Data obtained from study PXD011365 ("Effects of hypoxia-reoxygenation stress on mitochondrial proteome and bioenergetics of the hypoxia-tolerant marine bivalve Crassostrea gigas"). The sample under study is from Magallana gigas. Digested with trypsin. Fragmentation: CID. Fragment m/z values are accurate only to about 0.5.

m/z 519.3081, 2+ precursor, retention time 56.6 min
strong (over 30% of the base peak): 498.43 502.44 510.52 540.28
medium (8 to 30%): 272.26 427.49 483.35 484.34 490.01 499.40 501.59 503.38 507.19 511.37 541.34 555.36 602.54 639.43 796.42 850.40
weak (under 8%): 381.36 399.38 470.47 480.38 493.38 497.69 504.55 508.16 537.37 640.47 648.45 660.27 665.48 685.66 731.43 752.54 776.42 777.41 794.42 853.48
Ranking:
- ALTLVGPNPR (confidence 99%)
Modified residues: none
Formula: C46H80N14O13
Theoretical neutral mass: 1036.6029 Da
Error: -1.2 ppm
Share of listed intensity explained: 64%
Cleavages seen: 6 of 9
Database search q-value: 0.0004
Source protein: Solute carrier family 13 member 3 (A0A8W8KA96)
Position in protein: 134-143
Species: Magallana gigas
Observed mass: 1036.602 Da
Order not fixed by the main ion series: A1-L2, P7-N8, P9-R10
Peak labels:
272.26	y2+
381.36	b4-H2O+
399.38	b4+
427.49	y8++
470.47	a5+
480.38	b5-H2O+
483.35	y4+
484.34	y4+ M+1
498.43	b5+
499.40	b5+ M+1
510.52	precursor-H2O++
537.37	b6-H2O+
540.28	y5+
541.34	y5+ M+1
555.36	b6+
639.43	y6+
640.47	y6+ M+1
752.54	y7+
853.48	y8+